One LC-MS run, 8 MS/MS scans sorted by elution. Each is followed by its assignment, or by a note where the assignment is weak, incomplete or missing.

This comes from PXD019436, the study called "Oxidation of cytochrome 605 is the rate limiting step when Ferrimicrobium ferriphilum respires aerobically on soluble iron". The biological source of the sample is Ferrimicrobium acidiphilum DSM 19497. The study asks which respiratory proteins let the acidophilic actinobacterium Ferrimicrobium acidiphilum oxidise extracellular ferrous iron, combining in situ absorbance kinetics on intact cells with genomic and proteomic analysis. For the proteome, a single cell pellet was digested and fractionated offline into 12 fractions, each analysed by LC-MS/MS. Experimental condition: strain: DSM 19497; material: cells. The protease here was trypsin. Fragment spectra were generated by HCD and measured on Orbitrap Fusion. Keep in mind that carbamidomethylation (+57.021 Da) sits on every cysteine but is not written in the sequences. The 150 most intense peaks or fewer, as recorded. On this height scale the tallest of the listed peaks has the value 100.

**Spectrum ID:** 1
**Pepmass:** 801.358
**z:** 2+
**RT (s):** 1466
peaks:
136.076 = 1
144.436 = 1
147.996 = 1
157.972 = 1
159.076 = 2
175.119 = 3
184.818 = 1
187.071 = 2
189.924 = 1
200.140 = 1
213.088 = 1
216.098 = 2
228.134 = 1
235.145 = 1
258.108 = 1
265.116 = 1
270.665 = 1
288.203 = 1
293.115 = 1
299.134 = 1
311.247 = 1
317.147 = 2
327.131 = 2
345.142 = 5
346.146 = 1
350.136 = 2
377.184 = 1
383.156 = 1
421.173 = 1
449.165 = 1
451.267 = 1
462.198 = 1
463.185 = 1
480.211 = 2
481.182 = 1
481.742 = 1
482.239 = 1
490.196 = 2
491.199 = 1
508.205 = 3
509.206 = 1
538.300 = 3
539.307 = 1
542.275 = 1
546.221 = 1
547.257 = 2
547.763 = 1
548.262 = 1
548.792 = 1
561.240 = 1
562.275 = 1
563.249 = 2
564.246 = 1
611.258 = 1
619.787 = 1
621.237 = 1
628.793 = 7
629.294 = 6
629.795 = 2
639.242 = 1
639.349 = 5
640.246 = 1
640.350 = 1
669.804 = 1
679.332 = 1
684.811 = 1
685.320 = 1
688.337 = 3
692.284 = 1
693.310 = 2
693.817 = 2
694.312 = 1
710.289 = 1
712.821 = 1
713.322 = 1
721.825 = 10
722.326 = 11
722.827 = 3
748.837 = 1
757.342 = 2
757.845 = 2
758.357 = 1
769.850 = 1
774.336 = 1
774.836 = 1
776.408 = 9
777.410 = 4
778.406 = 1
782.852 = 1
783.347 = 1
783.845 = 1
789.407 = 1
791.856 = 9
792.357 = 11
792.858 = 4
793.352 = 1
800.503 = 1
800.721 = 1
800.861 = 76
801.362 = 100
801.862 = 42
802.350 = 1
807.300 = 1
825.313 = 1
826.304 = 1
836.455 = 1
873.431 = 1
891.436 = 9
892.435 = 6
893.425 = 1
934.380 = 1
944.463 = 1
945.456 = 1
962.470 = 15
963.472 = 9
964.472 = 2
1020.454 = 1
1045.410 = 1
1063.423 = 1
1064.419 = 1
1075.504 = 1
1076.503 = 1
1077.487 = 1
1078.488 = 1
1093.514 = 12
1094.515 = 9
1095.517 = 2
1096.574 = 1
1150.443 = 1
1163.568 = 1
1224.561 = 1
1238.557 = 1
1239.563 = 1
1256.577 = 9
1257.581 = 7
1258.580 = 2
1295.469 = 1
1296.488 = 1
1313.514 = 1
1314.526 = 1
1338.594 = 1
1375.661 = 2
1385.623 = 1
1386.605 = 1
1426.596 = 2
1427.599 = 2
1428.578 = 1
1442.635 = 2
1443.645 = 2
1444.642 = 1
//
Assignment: SAGEYMADHTSYIR via the M+1 peak
How sure: near certain, 99%
Competing matches: none in contention
Calculated monoisotopic mass: 1599.6988 Da | Neutral mass: 1600.701 Da (M+1 peak)
Explained peaks: 136.08 Y immonium, 159.08 b2, 175.12 y1, 187.07 internal GE, 216.10 b3, 258.11 internal AGE, 288.20 y2, 293.12 internal EY, 317.15 a4, 327.13 b4-H2O, 345.14 b4, 346.15 b4 13C, 350.14 internal GEY, 421.17 internal AGEY, 451.27 y3, 480.21 a5, 481.74 y8 2+, 482.24 y8 2+ 13C, 490.20 b5-H2O, 491.20 b5-H2O 13C, 508.21 b5, 509.21 b5 13C, 538.30 y4, 539.31 y4 13C, 547.26 y9 2+, 547.76 y9 2+ 13C, 548.26 y9 2+ 13C2, 619.79 y10-H2O 2+, 621.24 b6-H2O, 628.79 y10 2+, 629.29 y10 2+ 13C, 629.80 y10 2+ 13C2, 639.24 b6, 639.35 y5, 640.25 b6 13C, 640.35 y5 13C, 693.31 y11 2+, 693.82 y11 2+ 13C, 710.29 b7, 712.82 y12-H2O 2+, 713.32 y12-H2O 2+ 13C, 721.83 y12 2+, 722.33 y12 2+ 13C, 722.83 y12 2+ 13C2, 748.84 y13-NH3 2+, 757.34 y13 2+, 757.85 y13 2+ 13C, 776.41 y6, 777.41 y6 13C, 791.86 p-H2O 2+, 792.36 p-NH3 2+, 792.86 p-NH3 2+ 13C, 800.86 p 2+, 801.36 p 2+ 13C, 801.86 p 2+ 13C2, 807.30 b8-H2O, 825.31 b8, 873.43 y7-H2O, 891.44 y7, 892.44 y7 13C, 944.46 y8-H2O, 962.47 y8, 963.47 y8 13C, 964.47 y8 13C2, 1045.41 b10-H2O, 1063.42 b10, 1064.42 b10 13C, 1075.50 y9-H2O, 1076.50 y9-H2O 13C, 1093.51 y9, 1094.52 y9 13C, 1095.52 y9 13C2, 1150.44 b11, 1238.56 y10-H2O, 1239.56 y10-NH3, 1256.58 y10, 1257.58 y10 13C, 1258.58 y10 13C2, 1313.51 b12, 1314.53 b12 13C, 1385.62 y11, 1426.60 b13, 1427.60 b13 13C, 1442.64 y12, 1443.65 y12 13C, 1444.64 y12 13C2

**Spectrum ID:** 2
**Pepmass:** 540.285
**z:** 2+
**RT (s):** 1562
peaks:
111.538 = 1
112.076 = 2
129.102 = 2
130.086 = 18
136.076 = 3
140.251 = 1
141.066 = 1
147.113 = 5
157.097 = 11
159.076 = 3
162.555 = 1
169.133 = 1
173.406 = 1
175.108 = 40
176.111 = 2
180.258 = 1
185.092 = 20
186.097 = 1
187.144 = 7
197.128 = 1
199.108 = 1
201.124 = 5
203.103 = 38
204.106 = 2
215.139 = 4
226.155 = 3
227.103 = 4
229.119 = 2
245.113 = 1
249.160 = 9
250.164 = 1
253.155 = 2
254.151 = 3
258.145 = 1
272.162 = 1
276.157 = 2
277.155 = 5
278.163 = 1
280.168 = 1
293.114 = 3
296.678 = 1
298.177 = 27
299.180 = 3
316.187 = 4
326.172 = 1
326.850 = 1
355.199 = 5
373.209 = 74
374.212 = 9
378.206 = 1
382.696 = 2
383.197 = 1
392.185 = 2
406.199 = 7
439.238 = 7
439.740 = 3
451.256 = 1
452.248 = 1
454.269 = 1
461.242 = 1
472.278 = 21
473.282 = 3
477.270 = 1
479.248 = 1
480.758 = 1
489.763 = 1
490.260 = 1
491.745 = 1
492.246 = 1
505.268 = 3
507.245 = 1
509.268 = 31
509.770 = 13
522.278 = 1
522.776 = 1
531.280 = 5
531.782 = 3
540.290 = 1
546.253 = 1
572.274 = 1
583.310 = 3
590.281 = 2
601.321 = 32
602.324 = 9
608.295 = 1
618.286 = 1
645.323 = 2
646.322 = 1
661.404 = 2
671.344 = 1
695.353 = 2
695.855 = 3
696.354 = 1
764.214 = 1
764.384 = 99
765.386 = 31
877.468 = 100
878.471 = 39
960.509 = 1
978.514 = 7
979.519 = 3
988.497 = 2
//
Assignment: TTLYQ(deam)VPEK
How sure: near certain, 99%
Competing matches: none in contention
Calculated monoisotopic mass: 1078.5546 Da | Neutral mass: 1078.555 Da
Explained peaks: 129.10 y1-H2O, 130.09 y1-NH3, 136.08 Y immonium, 147.11 y1, 169.13 internal VP-CO, 175.11 a2, 176.11 a2 13C, 185.09 b2-H2O, 186.10 b2-H2O 13C, 187.14 internal TL-CO, 197.13 internal VP, 199.11 internal PE-CO, 201.12 internal Q(deam)V-CO, 203.10 b2, 204.11 b2 13C, 215.14 internal TL, 227.10 internal PE, 229.12 internal Q(deam)V, 249.16 internal LY-CO, 250.16 internal LY-CO 13C, 258.15 y2-H2O, 276.16 y2, 277.16 internal LY, 293.11 internal YQ(deam), 298.18 b3-H2O, 299.18 b3-H2O 13C, 316.19 b3, 326.17 internal Q(deam)VP, 355.20 y3-H2O, 373.21 y3, 374.21 y3 13C, 378.21 internal TLY, 382.70 y6 2+, 383.20 y6 2+ 13C, 392.19 internal YQ(deam)V, 406.20 internal LYQ(deam), 439.24 y7 2+, 439.74 y7 2+ 13C, 451.26 a4, 454.27 y4-H2O, 461.24 b4-H2O, 472.28 y4, 473.28 y4 13C, 479.25 b4, 480.76 y8-H2O 2+, 489.76 y8 2+, 490.26 y8 2+ 13C, 505.27 internal LYQ(deam)V, 507.25 internal TLYQ(deam), 531.28 p-H2O 2+, 531.78 p-H2O 2+ 13C, 540.29 p 2+, 583.31 y5-H2O, 590.28 b5-H2O, 601.32 y5, 602.32 y5 13C, 608.30 b5, 764.38 y6, 765.39 y6 13C, 877.47 y7, 878.47 y7 13C, 960.51 y8-H2O, 978.51 y8, 979.52 y8 13C

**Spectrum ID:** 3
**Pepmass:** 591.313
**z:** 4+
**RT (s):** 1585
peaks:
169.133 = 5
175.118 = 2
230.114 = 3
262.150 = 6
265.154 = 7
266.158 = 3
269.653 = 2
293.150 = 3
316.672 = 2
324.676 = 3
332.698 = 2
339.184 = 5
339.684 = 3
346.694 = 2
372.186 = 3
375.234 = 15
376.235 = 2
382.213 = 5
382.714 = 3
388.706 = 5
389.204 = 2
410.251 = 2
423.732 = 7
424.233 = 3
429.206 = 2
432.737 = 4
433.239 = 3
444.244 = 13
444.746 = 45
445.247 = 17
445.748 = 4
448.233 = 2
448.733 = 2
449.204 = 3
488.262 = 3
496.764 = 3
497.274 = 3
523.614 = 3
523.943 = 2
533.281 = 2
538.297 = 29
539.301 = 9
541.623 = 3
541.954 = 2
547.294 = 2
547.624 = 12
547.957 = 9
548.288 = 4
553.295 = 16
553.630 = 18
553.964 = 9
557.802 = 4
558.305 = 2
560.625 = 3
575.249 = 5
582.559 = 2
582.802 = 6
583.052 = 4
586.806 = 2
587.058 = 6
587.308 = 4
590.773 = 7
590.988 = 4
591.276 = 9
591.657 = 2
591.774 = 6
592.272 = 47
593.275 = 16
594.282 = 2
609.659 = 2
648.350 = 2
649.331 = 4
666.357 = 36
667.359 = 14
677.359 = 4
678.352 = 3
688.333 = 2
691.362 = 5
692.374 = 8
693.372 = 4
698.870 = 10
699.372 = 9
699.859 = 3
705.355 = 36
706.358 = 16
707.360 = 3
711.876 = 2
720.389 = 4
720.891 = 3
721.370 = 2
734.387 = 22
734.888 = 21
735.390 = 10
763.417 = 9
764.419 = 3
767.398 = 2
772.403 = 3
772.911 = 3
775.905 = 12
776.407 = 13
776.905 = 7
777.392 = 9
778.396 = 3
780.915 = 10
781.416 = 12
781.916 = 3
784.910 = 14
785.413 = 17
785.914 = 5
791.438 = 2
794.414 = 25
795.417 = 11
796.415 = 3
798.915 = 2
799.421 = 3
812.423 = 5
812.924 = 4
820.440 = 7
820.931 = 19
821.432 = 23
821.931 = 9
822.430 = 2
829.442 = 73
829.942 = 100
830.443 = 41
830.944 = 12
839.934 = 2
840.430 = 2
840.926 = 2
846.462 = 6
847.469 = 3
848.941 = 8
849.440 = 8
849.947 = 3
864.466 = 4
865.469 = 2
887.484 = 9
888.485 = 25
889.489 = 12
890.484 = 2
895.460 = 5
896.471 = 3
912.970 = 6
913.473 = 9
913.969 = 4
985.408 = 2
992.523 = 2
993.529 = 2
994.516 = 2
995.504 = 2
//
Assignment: KQN(deam)GYIPGVRPGQATQQYLSR
How sure: very likely, 90%
Competing matches: KQ(deam)NGYIPGVRPGQATQQYLSR - long shot, 10%
Same sequence; the site is what is uncertain.
Calculated monoisotopic mass: 2361.2189 Da | Neutral mass: 2361.223 Da
Explained peaks (top candidate): 175.12 y1, 230.11 internal TQ, 262.15 y2, 269.65 y4 2+, 324.68 y5-H2O 2+, 372.19 b3, 375.23 y3, 376.24 y3 13C, 388.71 y6-H2O 2+, 389.20 y6-H2O 2+ 13C, 410.25 internal PGVR, 429.21 b4, 448.23 y7 2+, 448.73 y7 2+ 13C, 449.20 internal N(deam)GYI, 523.61 b15 3+, 523.94 b15 3+ 13C, 538.30 y4, 539.30 y4 13C, 553.30 y15 3+, 553.63 y15 3+ 13C, 553.96 y15 3+ 13C2, 557.80 b10 2+, 558.31 b10 2+ 13C, 575.25 b5-NH3, 586.81 p-H2O 4+, 587.06 p-NH3 4+, 587.31 p-NH3 4+ 13C, 648.35 y5-H2O, 649.33 y5-NH3, 666.36 y5, 667.36 y5 13C, 677.36 a6, 688.33 b6-NH3, 698.87 b13 2+, 699.37 b13 2+ 13C, 705.36 b6, 706.36 b6 13C, 707.36 b6 13C2, 734.39 b14 2+, 734.89 b14 2+ 13C, 735.39 b14 2+ 13C2, 772.40 y14-NH3 2+, 772.91 y14-NH3 2+ 13C, 775.91 b15-H2O 2+, 776.41 y6-H2O, 777.39 y6-NH3, 778.40 y6-NH3 13C, 780.92 y14 2+, 781.42 y14 2+ 13C, 781.92 y14 2+ 13C2, 784.91 b15 2+, 785.41 b15 2+ 13C, 785.91 b15 2+ 13C2, 794.41 y6, 795.42 y6 13C, 796.42 y6 13C2, 820.44 y15-H2O 2+, 820.93 y15-NH3 2+, 821.43 y15-NH3 2+ 13C, 821.93 y15-NH3 2+ 13C2, 822.43 y15-NH3 2+ 13C3, 829.44 y15 2+, 829.94 y15 2+ 13C, 830.44 y15 2+ 13C2, 830.94 y15 2+ 13C3, 839.93 b16-H2O 2+, 840.43 b16-H2O 2+ 13C, 840.93 b16-H2O 2+ 13C2, 848.94 b16 2+, 849.44 b16 2+ 13C, 849.95 b16 2+ 13C2, 895.46 y7, 896.47 y7 13C, 912.97 b17 2+, 913.47 b17 2+ 13C, 913.97 b17 2+ 13C2

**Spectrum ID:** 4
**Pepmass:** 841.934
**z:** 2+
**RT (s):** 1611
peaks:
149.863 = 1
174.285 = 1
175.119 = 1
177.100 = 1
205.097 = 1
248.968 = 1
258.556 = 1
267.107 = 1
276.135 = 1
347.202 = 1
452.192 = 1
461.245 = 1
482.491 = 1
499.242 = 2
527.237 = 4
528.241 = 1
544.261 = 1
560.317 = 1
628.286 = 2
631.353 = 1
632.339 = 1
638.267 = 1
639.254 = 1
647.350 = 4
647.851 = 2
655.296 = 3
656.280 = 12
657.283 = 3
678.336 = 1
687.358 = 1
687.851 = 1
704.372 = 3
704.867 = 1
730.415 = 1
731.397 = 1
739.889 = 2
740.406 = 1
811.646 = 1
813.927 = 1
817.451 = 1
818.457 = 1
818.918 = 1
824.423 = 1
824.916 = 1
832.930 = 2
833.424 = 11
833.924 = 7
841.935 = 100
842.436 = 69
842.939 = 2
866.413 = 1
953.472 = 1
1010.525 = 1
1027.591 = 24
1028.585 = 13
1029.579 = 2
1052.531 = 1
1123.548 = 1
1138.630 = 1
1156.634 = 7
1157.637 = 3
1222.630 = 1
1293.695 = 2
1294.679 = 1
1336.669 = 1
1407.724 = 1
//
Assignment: GFANHQ(deam)PLSVAVNATR
How sure: near certain, 99%
Competing matches: none in contention
Calculated monoisotopic mass: 1681.8536 Da | Neutral mass: 1681.853 Da
Explained peaks: 175.12 y1, 177.10 a2, 205.10 b2, 267.11 internal HQ(deam), 276.14 b3, 347.20 y3, 452.19 internal ANHQ(deam), 461.25 y4, 499.24 a5, 527.24 b5, 528.24 b5 13C, 560.32 y5, 628.29 a6, 631.35 y6, 638.27 b6-H2O, 639.25 b6-NH3, 647.35 y12 2+, 647.85 y12 2+ 13C, 656.28 b6, 657.28 b6 13C, 704.37 y13 2+, 730.42 y7, 739.89 y14 2+, 817.45 y8, 818.46 y8 13C, 832.93 p-H2O 2+, 833.42 p-NH3 2+, 833.92 p-NH3 2+ 13C, 841.94 p 2+, 842.44 p 2+ 13C, 842.94 p 2+ 13C2, 866.41 b8, 1027.59 y10, 1123.55 b11, 1138.63 y11-H2O, 1156.63 y11, 1157.64 y11 13C, 1222.63 b12, 1293.70 y12, 1336.67 b13

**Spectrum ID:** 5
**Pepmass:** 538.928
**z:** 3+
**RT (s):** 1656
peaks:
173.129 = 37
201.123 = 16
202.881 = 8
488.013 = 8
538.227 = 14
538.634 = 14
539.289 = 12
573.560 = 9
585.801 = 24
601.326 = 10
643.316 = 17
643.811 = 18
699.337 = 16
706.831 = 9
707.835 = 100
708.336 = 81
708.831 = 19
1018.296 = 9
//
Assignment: SLEDSRDIEIEH(ox)R
How sure: long shot, 35%
Competing matches: none in contention
Neutral mass: 1613.762 Da
Explained peaks: 173.13 a2, 201.12 b2, 585.80 y9 2+, 643.32 y10 2+, 699.34 y5, 707.84 y11 2+, 708.34 y11 2+ 13C, 708.83 y11 2+ 13C2

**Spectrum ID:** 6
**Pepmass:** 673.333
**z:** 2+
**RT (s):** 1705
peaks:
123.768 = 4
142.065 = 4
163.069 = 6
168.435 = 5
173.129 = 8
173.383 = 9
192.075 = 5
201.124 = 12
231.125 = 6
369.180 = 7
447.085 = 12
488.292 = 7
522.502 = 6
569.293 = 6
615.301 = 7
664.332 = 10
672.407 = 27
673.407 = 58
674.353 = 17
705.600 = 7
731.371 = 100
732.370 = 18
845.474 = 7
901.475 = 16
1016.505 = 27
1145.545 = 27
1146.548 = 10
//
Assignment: VTEDGIGGEEALR
How sure: very likely, 90%
Competing matches: none in contention
Calculated monoisotopic mass: 1344.6521 Da | Neutral mass: 1344.651 Da
Explained peaks: 173.13 a2, 201.12 b2, 615.30 b6, 664.33 p-H2O 2+, 731.37 y7, 732.37 y7 13C, 901.48 y9, 1016.51 y10, 1145.55 y11, 1146.55 y11 13C

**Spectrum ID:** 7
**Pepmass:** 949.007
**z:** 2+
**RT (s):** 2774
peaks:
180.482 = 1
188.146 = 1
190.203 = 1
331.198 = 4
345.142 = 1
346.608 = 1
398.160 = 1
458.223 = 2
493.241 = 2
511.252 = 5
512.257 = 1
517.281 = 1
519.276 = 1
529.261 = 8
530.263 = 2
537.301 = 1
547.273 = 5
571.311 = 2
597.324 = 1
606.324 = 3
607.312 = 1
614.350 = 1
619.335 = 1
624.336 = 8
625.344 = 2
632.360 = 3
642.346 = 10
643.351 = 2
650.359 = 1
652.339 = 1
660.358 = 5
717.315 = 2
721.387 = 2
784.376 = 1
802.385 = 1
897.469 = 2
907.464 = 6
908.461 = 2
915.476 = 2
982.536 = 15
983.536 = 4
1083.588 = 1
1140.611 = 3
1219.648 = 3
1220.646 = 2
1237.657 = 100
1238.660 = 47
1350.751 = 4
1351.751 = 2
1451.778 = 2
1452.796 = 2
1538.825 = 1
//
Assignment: LASSSTIPGTPPTVAWPSK
How sure: very likely, 90%
Competing matches: none in contention
Calculated monoisotopic mass: 1895.9993 Da | Neutral mass: 1895.999 Da
Explained peaks: 331.20 y3, 517.28 y4, 519.28 a6, 529.26 b6-H2O, 530.26 b6-H2O 13C, 547.27 b6, 619.34 y12 2+, 632.36 a7, 642.35 b7-H2O, 643.35 b7-H2O 13C, 660.36 b7, 897.47 b10-H2O, 915.48 b10, 982.54 y9, 983.54 y9 13C, 1083.59 y10, 1140.61 y11, 1219.65 y12-H2O, 1220.65 y12-H2O 13C, 1237.66 y12, 1238.66 y12 13C, 1350.75 y13, 1351.75 y13 13C, 1451.78 y14, 1538.83 y15

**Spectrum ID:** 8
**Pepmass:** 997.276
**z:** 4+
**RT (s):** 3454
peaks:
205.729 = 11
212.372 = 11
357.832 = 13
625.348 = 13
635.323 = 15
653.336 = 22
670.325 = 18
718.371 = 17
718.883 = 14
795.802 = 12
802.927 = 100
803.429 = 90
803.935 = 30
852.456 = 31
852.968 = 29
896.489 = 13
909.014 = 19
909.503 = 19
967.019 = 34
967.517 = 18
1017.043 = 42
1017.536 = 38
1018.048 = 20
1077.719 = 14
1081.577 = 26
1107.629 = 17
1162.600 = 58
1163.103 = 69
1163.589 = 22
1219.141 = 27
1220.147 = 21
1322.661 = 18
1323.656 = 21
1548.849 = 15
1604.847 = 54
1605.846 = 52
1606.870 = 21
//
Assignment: AGLFTYPALMAADILLYQTDLVPVGEDQIQHIELAR via the M+1 peak
How sure: very likely, 90%
Competing matches: none in contention
Calculated monoisotopic mass: 3984.0707 Da | Neutral mass: 3985.075 Da (M+1 peak)
Explained peaks: 635.32 b6-H2O, 653.34 b6, 802.93 y14 2+, 803.43 y14 2+ 13C, 803.94 y14 2+ 13C2, 852.46 y15 2+, 909.01 y16 2+, 1017.04 y18 2+, 1017.54 y18 2+ 13C, 1107.63 y9, 1162.60 y20 2+, 1163.10 y20 2+ 13C, 1219.14 y21 2+, 1322.66 b13, 1323.66 b13 13C, 1548.85 b15, 1604.85 y14, 1605.85 y14 13C